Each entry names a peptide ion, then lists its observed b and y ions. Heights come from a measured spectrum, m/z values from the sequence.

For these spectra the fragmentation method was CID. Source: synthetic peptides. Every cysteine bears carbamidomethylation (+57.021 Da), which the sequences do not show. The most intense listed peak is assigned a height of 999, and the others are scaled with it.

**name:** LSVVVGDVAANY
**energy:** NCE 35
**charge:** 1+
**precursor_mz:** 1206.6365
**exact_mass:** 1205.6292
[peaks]
(1025.563, 999) <b11>
(709.315, 689) <y7>
(911.520, 450) <b10>
(840.483, 300) <b9>
(769.445, 280) <b8>
(808.384, 260) <y8>
(652.294, 170) <y6>
(670.377, 160) <b7>
(907.452, 160) <y9>
(367.161, 60) <y3>
(438.198, 50) <y4>
(537.267, 50) <y5>
(1006.520, 50) <y10>
(498.329, 40) <b5>
(555.350, 40) <b6>
(399.260, 10) <b4>

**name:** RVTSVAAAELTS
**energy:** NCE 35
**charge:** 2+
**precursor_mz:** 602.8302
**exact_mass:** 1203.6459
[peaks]
(550.309, 999) <b11^2>
(499.785, 250) <b10^2>
(885.479, 180) <b9>
(998.563, 150) <b10>
(756.436, 120) <b8>
(685.399, 100) <b7>
(443.243, 90) <b9^2>
(449.224, 60) <y4>
(520.261, 50) <y5>
(543.325, 50) <b5>
(614.362, 40) <b6>
(207.098, 30) <y2>
(320.182, 30) <y3>
(662.336, 30) <y7>
(378.722, 20) <b8^2>
(591.298, 10) <y6>

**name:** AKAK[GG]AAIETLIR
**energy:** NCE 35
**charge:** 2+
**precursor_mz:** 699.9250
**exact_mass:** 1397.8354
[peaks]
(886.536, 999) <y8>
(815.499, 599) <y7>
(631.377, 390) <y5>
(600.359, 380) <y10^2>
(1199.711, 370) <y10>
(744.461, 330) <y6>
(664.406, 310) <y11^2>
(513.314, 300) <b4>
(1128.674, 280) <y9>
(502.335, 260) <y4>
(584.351, 260) <b5>
(655.389, 200) <b6>
(768.473, 190) <b7>
(897.515, 190) <b8>
(612.869, 140) <b11^2>
(1224.731, 120) <b11>
(271.176, 110) <b3>
(564.840, 110) <y9^2>
(384.740, 100) <b7^2>
(401.287, 60) <y3>
(288.203, 50) <y2>
(998.563, 40) <b9>
(1111.647, 40) <b10>
(556.327, 30) <b10^2>
(200.139, 20) <b2>
(328.198, 20) <b6^2>
(408.253, 20) <y7^2>
(449.261, 20) <b8^2>
(499.785, 20) <b9^2>

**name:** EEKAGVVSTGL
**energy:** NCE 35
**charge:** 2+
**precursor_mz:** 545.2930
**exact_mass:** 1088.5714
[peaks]
(377.203, 999) <y4>
(476.271, 856) <y5>
(703.398, 349) <y8>
(479.746, 270) <b10^2>
(713.383, 270) <b7>
(189.123, 254) <y2>
(290.171, 190) <y3>
(614.314, 174) <b6>
(458.225, 127) <b4>
(831.493, 127) <y9>
(575.340, 111) <y6>
(632.361, 111) <y7>
(515.246, 95) <b5>
(901.463, 95) <b9>
(800.415, 79) <b8>
(357.195, 63) <b7^2>
(416.250, 63) <y9^2>
(451.235, 63) <b9^2>
(259.092, 48) <b2>
(480.772, 48) <y10^2>
(958.484, 48) <b10>
(387.187, 32) <b3>